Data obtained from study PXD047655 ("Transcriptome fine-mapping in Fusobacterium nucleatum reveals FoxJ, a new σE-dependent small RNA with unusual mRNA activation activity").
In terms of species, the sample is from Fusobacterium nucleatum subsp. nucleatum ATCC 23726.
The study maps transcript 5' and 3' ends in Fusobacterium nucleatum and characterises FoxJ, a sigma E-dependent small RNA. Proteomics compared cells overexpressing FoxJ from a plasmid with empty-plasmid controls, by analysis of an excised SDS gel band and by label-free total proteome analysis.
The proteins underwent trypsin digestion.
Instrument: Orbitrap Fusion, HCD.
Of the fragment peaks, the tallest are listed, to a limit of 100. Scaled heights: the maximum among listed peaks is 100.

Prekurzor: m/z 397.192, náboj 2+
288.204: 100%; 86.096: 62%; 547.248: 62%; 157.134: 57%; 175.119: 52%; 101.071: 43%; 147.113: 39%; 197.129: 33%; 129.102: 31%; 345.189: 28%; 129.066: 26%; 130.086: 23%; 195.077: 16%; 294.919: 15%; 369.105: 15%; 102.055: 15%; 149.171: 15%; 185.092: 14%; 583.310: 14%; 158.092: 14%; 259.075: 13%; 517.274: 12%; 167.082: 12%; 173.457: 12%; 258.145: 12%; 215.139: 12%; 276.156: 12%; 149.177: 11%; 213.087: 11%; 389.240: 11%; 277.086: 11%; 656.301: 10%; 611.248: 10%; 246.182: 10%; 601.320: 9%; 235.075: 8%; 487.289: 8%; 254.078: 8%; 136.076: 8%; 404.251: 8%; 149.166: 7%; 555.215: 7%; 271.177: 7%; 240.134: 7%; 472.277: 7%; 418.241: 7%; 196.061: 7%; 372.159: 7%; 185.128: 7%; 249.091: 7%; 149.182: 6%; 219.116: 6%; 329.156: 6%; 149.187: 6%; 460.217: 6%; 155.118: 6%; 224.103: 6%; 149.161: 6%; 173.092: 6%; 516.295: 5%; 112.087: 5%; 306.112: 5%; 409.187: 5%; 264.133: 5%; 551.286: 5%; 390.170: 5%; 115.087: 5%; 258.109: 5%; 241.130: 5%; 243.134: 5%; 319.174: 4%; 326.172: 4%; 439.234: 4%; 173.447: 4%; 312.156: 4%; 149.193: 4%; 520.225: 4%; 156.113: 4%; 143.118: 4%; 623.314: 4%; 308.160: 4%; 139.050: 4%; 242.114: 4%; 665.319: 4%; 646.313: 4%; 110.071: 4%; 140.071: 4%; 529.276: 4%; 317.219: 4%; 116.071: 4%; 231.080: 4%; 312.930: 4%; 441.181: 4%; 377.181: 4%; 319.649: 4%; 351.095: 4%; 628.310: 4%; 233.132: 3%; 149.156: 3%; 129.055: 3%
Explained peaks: 147.113 y1+; 276.156 y2+; 389.240 y3+; 665.319 y5+; 129.066 b2+; 258.109 b3+; 129.102 y1-H2O+; 130.086 y1-NH3+; 258.145 y2-H2O+; 472.277 y4-CH4SO+; 601.320 y5-CH4SO+; 101.071 a2+; 372.159 int(EM(ox)L-H2O); 390.170 int(EM(ox)L); 86.096 immonium L/I; 102.055 immonium E
Top candidate: GAEM(ox)LEK (0.99)
Modifications: oxidation on M4; Share of listed intensity explained: 26%; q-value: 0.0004; Protein: Transketolase, pyridine binding domain protein (tkt2, D5RFZ1); Position in protein: 286-292; Order not fixed by the main ion series: G1-A2